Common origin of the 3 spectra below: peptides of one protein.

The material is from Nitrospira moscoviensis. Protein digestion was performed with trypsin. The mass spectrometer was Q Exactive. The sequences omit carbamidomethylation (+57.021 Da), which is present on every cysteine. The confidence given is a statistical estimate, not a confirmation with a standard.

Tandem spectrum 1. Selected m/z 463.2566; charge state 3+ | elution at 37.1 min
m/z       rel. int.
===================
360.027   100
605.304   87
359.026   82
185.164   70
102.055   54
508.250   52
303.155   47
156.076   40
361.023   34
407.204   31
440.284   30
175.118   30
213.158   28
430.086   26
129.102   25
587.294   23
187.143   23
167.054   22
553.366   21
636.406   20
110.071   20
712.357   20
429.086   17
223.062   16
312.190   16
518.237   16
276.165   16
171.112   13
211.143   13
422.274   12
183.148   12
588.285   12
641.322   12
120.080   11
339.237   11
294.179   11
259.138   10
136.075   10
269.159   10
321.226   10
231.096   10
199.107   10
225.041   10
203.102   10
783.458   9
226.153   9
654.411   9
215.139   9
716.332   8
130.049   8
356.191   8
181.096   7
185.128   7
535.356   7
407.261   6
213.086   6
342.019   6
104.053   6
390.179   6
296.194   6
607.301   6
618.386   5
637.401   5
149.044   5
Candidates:
1. KPLTITEPTMTR | secure
Assignments:
ion	m/z
y1	175.12
y2	276.17
y3	407.20
y4	508.25
y5	605.30
y5 2+	303.16
b2	226.15
b3	339.24
b4	440.28
b5	553.37
b6	654.41
b7	783.46
y2-NH3	259.14
y3-NH3	390.18
y5-H2O	587.29
y6-H2O	716.33
b3-H2O	321.23
b4-H2O	422.27
b5-H2O	535.36
b6-H2O	636.41
internal PLT-H2O	294.18
internal PLT	312.19
immonium E	102.06
immonium M	104.05

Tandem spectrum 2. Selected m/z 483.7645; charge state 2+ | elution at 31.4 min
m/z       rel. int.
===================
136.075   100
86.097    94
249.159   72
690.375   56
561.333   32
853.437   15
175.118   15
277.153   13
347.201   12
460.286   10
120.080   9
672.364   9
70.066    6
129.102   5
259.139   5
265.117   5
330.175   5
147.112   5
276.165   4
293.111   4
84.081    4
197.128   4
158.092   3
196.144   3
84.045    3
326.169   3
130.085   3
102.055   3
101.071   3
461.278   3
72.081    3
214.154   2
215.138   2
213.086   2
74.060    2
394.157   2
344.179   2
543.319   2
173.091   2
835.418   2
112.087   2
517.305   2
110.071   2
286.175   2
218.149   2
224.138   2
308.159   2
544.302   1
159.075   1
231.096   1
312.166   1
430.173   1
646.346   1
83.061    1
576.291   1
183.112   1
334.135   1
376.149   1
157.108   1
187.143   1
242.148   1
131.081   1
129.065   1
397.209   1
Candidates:
1. LYETLATR | secure
Assignments:
ion	m/z
y1	175.12
y2	276.17
y3	347.20
y4	460.29
y5	561.33
y6	690.38
y7	853.44
b2	277.15
y1-H2O	157.11
y1-NH3	158.09
y3-NH3	330.18
y5-H2O	543.32
y5-NH3	544.30
y6-H2O	672.36
a2	249.16
internal AT	173.09
internal TL-CO	187.14
internal TL-H2O	197.13
internal ET-H2O	213.09
internal TL	215.14
internal ET	231.10
internal YE-CO	265.12
internal TLA	286.18
internal YE	293.11
internal ETL-H2O	326.17
internal ETL	344.18
internal YET-H2O	376.15
internal YET	394.16
immonium T	74.06
immonium E-H2O	84.05
immonium L/I	86.10
immonium E	102.06
immonium R-NH3	112.09
immonium Y	136.08

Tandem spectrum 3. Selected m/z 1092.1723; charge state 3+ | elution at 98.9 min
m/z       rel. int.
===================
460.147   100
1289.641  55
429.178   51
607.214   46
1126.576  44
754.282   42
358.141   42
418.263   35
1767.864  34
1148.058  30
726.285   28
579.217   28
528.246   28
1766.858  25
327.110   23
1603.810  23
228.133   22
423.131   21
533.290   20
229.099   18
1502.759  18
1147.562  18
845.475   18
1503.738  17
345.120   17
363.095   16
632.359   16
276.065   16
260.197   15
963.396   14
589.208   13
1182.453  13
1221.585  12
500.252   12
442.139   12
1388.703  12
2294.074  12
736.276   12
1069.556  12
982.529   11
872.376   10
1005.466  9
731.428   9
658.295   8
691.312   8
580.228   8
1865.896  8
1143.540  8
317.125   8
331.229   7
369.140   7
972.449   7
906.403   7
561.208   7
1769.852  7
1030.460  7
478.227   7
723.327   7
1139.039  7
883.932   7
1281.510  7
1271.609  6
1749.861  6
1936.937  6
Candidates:
1. QVPSCDFFPMEAVYTNVYGSHNVVDSAIK | secure
Assignments:
ion	m/z
y2	260.20
y3	331.23
y4	418.26
y5	533.29
y6	632.36
y7	731.43
y8	845.48
y9	982.53
y10	1069.56
y11	1126.58
y12	1289.64
y13	1388.70
y14	1502.76
y15	1603.81
y16	1766.86
y16 2+	883.93
y17	1865.90
y18	1936.94
y21	2294.07
y21 2+	1147.56
b2	228.13
y12-H2O	1271.61
y16-NH3	1749.86
y21-NH3 2+	1139.04
b8-H2O	963.40
internal PSC-H2O	327.11
internal PSC	345.12
internal PME	358.14
internal SCD	363.10
internal CDF	423.13
internal PMEA	429.18
internal PSCD	460.15
internal VYTN	478.23
internal PMEAV	528.25
internal PSCDF	607.21
internal PMEAVY	691.31
internal PSCDFF	754.28
y21 2+ isotope	1148.06
y16 isotope	1767.86

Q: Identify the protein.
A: UDP-glucose 4-epimerase (capD, A0A0K2GG11).

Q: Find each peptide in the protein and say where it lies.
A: QVPSCDFFPMEAVYTNVYGSHNVVDSAIK (88-116), KPLTITEPTMTR (189-200), LYETLATR (262-269).

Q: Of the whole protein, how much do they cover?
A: Sequence coverage is 14% (49 of 341 residues).